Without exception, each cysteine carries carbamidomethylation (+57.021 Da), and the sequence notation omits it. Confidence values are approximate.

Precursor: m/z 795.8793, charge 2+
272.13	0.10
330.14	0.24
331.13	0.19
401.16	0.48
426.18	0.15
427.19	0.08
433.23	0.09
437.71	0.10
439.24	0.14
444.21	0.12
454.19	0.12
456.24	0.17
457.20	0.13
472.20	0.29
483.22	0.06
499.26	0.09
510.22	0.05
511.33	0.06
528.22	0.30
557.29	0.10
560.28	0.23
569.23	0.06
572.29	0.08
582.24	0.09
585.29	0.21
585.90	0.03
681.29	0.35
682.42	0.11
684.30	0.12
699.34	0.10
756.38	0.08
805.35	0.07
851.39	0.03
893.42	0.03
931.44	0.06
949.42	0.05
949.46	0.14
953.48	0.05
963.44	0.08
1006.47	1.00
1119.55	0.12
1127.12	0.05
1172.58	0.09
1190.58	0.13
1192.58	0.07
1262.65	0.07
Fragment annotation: y10 at 949.46, y11 +G at 1006.47, y12 +I at 1119.55, y12++ at 560.28, y13 +A at 1190.58, b4 at 401.16, b5 +A at 472.20, b6 +I at 585.29, b8 +GG at 699.34, y9-H2O++ at 437.71, y10-H2O at 931.44, y13-H2O at 1172.58, b5-H2O at 454.19, a5 at 444.21
Candidate peptides: {"AEEAAIGGPITSSGGHH": "probable, 90%"}
Modified residues: none; Chemical formula: C66H103N21O25; Backbone bonds with an ion: 5 of 16; Protein match: Uncharacterized protein (CHLRE_03g206450v5, A0A2K3DYZ8); Protein's organism: Chlamydomonas reinhardtii; Neutral mass: 1589.744 Da; Order taken from the database: A1-A4, P9-H17

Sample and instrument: Species of origin: Chlamydomonas reinhardtii. Conditions of this sample: material: purified mitochondria; extract: immunoprecipitation eluate. Enzyme: trypsin. Instrument | Q Exactive.